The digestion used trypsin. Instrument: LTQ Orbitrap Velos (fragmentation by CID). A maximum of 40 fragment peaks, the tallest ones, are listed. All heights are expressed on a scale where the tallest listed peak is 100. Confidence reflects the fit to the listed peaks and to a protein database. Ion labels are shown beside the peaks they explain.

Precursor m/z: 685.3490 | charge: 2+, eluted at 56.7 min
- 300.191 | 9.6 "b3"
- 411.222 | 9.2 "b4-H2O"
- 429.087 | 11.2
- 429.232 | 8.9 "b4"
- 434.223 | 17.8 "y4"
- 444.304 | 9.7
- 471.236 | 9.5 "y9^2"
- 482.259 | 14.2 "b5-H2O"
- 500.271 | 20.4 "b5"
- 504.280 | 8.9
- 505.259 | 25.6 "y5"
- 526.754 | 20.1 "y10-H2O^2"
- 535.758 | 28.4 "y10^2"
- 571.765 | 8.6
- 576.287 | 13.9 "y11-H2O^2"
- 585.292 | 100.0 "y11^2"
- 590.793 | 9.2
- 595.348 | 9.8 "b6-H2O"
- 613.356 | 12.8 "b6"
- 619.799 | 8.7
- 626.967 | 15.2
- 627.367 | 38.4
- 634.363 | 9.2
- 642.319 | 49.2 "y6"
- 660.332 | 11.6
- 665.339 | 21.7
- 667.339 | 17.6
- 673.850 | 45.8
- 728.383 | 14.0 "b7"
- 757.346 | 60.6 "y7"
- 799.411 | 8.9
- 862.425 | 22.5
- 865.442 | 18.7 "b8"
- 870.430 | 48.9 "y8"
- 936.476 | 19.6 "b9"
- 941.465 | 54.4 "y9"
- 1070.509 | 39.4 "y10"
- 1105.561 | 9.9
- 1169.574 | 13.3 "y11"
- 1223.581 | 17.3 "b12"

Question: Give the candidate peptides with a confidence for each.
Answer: SLVEALN[+0.9840]HAGTEK
Confidence: near certain

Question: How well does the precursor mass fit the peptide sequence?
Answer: -3.7 ppm, based on a calculated m/z of 685.3515.